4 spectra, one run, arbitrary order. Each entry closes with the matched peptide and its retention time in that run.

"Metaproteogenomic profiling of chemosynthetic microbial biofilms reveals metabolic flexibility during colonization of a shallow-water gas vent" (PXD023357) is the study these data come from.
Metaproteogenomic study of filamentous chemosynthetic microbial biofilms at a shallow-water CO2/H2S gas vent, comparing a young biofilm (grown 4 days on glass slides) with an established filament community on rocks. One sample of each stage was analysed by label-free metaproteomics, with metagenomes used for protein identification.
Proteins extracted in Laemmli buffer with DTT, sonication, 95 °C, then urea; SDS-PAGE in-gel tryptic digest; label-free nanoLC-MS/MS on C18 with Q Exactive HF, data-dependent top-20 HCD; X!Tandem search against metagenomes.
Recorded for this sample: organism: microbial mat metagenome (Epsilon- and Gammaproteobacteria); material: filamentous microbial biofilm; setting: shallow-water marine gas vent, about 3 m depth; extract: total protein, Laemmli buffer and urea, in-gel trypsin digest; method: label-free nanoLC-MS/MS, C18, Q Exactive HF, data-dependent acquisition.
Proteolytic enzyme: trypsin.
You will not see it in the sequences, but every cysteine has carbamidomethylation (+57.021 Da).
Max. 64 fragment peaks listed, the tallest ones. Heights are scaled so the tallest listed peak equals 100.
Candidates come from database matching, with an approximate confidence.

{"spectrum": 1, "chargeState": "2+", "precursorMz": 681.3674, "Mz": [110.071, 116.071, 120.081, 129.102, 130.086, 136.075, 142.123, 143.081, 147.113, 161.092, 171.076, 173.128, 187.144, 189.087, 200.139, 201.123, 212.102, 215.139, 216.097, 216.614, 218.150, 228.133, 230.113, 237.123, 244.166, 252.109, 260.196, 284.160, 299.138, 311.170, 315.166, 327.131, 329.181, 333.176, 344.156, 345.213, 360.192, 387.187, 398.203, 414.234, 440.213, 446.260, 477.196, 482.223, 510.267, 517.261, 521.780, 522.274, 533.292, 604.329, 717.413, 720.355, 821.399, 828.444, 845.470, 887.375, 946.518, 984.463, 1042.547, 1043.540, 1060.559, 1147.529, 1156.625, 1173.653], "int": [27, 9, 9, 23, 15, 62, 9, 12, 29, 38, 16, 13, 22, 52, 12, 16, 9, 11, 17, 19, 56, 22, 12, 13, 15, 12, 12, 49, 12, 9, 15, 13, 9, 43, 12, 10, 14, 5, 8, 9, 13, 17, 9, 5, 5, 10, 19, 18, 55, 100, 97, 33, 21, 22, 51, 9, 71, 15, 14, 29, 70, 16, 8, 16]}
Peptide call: TSLNTQIASIDAK
Conf.: 99%
Fragment annotation: {"y1": 147.113, "y2": 218.150, "y3": 333.176, "y4": 446.260, "y5": 533.292, "y6": 604.329, "y7": 717.413, "y8": 845.470, "y9": 946.518, "y10": 1060.559, "y11": 1173.653, "b2": 189.087, "b5": 517.261, "y1-H2O": 129.102, "y1-NH3": 130.086, "y2-H2O": 200.139, "y2-NH3": 201.123, "y3-H2O": 315.166, "y8-NH3": 828.444, "y8-H2O++": 414.234, "y10-H2O": 1042.547, "y10-NH3": 1043.540, "y10-H2O++": 521.780, "y10-NH3++": 522.274, "y11-NH3": 1156.625, "b2-H2O": 171.076, "b3-H2O": 284.160, "b4-H2O": 398.203, "a2": 161.092, "int. TQ-H2O": 212.102, "int. NT": 216.097, "int. LN": 228.133, "int. TQ": 230.113, "int. LNT-H2O": 311.170, "int. LNT": 329.181, "int. NTQ": 344.156, "int. ASID": 387.187}
RT: 85.2 min

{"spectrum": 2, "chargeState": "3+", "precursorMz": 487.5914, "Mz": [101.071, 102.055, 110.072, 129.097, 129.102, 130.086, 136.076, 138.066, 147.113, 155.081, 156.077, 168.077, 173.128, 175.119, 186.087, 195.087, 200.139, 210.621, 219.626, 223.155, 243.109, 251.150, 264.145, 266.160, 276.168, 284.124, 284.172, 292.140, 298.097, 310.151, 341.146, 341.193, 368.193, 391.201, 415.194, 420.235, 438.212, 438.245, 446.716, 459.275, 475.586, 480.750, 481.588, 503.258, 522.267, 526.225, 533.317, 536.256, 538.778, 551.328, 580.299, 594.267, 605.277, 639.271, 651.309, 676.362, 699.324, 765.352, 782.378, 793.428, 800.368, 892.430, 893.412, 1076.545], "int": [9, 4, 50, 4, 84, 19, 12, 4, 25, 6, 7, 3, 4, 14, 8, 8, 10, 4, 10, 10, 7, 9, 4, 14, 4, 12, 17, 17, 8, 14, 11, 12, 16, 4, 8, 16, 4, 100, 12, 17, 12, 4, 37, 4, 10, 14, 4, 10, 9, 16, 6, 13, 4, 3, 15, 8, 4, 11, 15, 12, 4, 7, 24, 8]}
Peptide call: QGAKPGEGGQLPGHK
Conf.: 99%
Fragment annotation: {"y1": 147.113, "y2": 284.172, "y3": 341.193, "y4": 438.245, "y4++": 219.626, "y5": 551.328, "y5++": 276.168, "y8": 793.428, "y11": 1076.545, "y11++": 538.778, "b2": 186.087, "b9": 782.378, "y1-H2O": 129.102, "y1-NH3": 130.086, "y2-H2O": 266.160, "y4-H2O": 420.235, "b2-H2O": 168.077, "b4-NH3": 368.193, "b6-NH3": 522.267, "b7-NH3": 651.309, "b9-NH3": 765.352, "b10-H2O": 892.430, "b10-NH3": 893.412, "b10-H2O++": 446.716, "b11-H2O++": 503.258, "b13-H2O++": 580.299, "a1": 101.071, "precursor-H2O+++": 481.588, "int. PG": 155.081, "int. GH": 195.087, "int. AK": 200.139, "int. GGQ": 243.109, "int. PGE": 284.124, "int. PGH": 292.140, "int. PGEG": 341.146, "int. PGEGGQ": 526.225, "imm. E": 102.055, "imm. H": 110.072}
RT: 35.2 min

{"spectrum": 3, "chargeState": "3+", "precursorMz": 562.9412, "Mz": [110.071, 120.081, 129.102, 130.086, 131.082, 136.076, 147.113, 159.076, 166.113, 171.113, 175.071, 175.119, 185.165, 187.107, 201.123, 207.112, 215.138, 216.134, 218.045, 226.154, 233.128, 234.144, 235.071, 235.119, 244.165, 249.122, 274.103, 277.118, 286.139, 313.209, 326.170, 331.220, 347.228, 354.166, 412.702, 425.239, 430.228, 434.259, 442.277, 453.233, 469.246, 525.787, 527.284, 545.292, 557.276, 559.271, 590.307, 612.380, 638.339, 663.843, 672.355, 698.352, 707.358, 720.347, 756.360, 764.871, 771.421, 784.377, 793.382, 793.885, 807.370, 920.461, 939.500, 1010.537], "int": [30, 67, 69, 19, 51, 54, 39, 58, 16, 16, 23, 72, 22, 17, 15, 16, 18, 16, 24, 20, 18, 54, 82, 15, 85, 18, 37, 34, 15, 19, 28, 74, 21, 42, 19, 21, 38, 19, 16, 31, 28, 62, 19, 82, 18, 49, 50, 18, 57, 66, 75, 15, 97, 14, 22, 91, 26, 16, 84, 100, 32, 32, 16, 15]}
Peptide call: TGN[Deamidated]TFDIISYGADRR
Conf.: 99%
Fragment annotation: {"y1": 175.119, "y2": 331.220, "y2++": 166.113, "y7++": 412.702, "y8++": 469.246, "y9++": 525.787, "y12++": 707.358, "y13++": 764.871, "y14++": 793.382, "b2": 159.076, "b3": 274.103, "y2-H2O": 313.209, "y6-NH3": 720.347, "y7-NH3": 807.370, "y8-NH3": 920.461, "y12-H2O++": 698.352, "y13-NH3++": 756.360, "y14-H2O++": 784.377, "a2": 131.082, "imm. F": 120.081, "imm. Y": 136.076, "y14++ isotope": 793.885}
RT: 100.7 min

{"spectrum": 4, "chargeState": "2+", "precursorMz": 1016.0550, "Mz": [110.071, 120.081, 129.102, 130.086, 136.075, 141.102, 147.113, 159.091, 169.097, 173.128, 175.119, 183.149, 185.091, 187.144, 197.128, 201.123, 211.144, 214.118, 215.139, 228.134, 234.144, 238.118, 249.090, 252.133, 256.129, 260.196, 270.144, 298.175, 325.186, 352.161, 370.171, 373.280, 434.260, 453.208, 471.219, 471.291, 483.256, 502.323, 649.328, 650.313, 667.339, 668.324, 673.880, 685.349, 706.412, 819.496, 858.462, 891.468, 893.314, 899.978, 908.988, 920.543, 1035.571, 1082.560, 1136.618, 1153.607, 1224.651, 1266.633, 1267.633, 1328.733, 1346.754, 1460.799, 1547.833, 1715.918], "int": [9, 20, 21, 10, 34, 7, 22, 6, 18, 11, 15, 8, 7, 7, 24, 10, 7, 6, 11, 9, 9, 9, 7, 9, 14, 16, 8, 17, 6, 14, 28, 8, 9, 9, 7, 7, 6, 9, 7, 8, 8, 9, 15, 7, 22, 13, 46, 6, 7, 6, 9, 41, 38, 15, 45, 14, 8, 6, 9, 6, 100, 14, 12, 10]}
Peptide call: ITTPASNPITN[Deamidated]TIGFEILK
Conf.: 99%
Fragment annotation: {"y1": 147.113, "y2": 260.196, "y3": 373.280, "y4": 502.323, "y6": 706.412, "y7": 819.496, "y8": 920.543, "y9": 1035.571, "y10": 1136.618, "y12": 1346.754, "y12++": 673.880, "y13": 1460.799, "y14": 1547.833, "y16": 1715.918, "y16++": 858.462, "y17++": 908.988, "b2": 215.139, "b7": 685.349, "y1-H2O": 129.102, "y1-NH3": 130.086, "y12-H2O": 1328.733, "y17-H2O++": 899.978, "b2-H2O": 197.128, "b3-H2O": 298.175, "b7-H2O": 667.339, "b7-NH3": 668.324, "a2": 187.144, "int. PA-CO": 141.102, "int. PA": 169.097, "int. PI-CO": 183.149, "int. PI": 211.144, "int. PAS-H2O": 238.118, "int. TPA-H2O": 252.133, "int. PAS": 256.129, "int. TPA": 270.144, "int. NPI": 325.186, "int. PASN": 370.171, "imm. F": 120.081}
RT: 141.7 min